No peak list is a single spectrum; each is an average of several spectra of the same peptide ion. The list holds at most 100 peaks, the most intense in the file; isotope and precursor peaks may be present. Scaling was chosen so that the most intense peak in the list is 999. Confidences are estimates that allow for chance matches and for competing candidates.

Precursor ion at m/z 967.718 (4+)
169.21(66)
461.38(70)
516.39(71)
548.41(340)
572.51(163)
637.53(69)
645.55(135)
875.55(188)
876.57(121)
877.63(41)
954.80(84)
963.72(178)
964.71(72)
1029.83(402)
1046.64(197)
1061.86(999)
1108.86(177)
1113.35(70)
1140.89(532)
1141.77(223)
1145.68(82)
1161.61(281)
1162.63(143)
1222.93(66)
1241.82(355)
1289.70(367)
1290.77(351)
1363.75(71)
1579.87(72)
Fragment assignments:
* 461.38 = y4
* 516.39 = y9 2+
* 548.41 = y5
* 572.51 = b10-H2O 2+
* 645.55 = b11 2+
* 875.55 = b7
* 876.57 = b7 13C
* 954.80 = y17-H2O 2+
* 1046.64 = b9
* 1061.86 = y19 2+
* 1140.89 = y21 2+
* 1145.68 = y10
* 1161.61 = b10
* 1162.63 = b10 13C
* 1289.70 = b11
* 1290.77 = b11 13C
* 1363.75 = y12
* 1579.87 = y14
Assignment: RIELFDTGNDQVAEGTPVQM(+15.99)ASEMSNQELISTGRK
Estimated probability: 70%
Lower-ranked matches: RIELFDTGNDQVAEGTPVQMASEM(+15.99)SNQELISTGRK 20%

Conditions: Taxon: Zea mays. Fragment ions were generated by HCD. Fragments were measured at unit resolution, so match them within 0.5 m/z.